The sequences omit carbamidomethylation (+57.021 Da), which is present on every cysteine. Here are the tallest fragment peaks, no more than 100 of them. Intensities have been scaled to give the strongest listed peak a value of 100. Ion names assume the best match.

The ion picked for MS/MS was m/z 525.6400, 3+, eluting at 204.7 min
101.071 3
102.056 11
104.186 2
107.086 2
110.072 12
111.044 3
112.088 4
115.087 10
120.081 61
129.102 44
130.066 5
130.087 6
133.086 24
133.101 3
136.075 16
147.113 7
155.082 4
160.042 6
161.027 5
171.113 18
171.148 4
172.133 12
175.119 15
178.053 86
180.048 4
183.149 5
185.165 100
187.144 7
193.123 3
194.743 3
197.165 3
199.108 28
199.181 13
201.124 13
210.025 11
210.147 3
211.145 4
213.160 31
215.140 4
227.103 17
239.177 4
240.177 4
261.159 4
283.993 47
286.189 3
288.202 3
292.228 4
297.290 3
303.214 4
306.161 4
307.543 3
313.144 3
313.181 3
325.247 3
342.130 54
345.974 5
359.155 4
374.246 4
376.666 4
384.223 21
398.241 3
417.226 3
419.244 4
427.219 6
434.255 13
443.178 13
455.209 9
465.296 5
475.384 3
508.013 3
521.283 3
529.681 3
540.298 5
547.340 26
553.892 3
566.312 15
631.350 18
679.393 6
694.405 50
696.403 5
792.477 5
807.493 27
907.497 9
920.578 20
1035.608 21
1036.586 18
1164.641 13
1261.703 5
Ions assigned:
102.056,immonium E
112.088,immonium R-NH3
120.081,immonium F
129.102,y1-H2O
130.087,y1-NH3
147.113,y1
185.165,a2
213.160,b2
286.189,y2-NH3
303.214,y2
342.130,int PED
374.246,int LLF
417.226,y3-NH3
434.255,y3
443.178,int TPED
540.298,b5
547.340,y4
631.350,y10++
694.405,y5
807.493,y6
920.578,y7
1035.608,y8
1164.641,y9
1261.703,y10
Potential peptides:
1. VITPEDLLFLMRK	0.99
Modified residues: none
Formula: C73H123N17O19S
Calculated mass: 1573.8902 Da
Intensity explained: 49%
Bond coverage: 11 of 12
Taxon: Homo sapiens
Order not fixed by the main ion series: V1-I2

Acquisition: The sample material stems from Homo sapiens. The sample: material: peripheral blood mononuclear cells; treatment: inflammatory stimulation; extract: nuclear proteins; method: Q Exactive LC-MS/MS. Digestion: trypsin. Fragmentation | HCD.